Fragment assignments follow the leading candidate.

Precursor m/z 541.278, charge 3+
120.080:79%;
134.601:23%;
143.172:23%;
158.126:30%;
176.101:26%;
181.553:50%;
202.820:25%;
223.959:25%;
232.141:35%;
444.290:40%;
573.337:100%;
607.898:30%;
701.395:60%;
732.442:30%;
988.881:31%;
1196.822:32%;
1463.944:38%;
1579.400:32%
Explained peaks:
573.34 → y5
120.08 → immonium F
701.40 → y6
444.29 → y4
232.14 → y2
Leading candidate: ASNTADTLFQEVLGR [probable]
Mods: none; Formula: C69H112N20O25; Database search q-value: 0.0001; Organism: Homo sapiens; Measured neutral mass: 1620.812 Da; Stretches of unproven order: A1-F9, V12-L13, G14-R15

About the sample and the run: Organism of origin: Homo sapiens. The sample: strain: HAP1; material: cells; genotype: ADO knockout, transfected with JUNB-FLAG plasmid; health: chronic myelogenous leukemia derived cell line; treatment: non-targeting control siRNA; dose: 25 nM siRNA; medium: IMDM; extract: JUNB-FLAG immunoprecipitation (Flag-Trap), Arg-C digest. Peptides were fragmented with HCD and the spectra were recorded on Orbitrap Eclipse.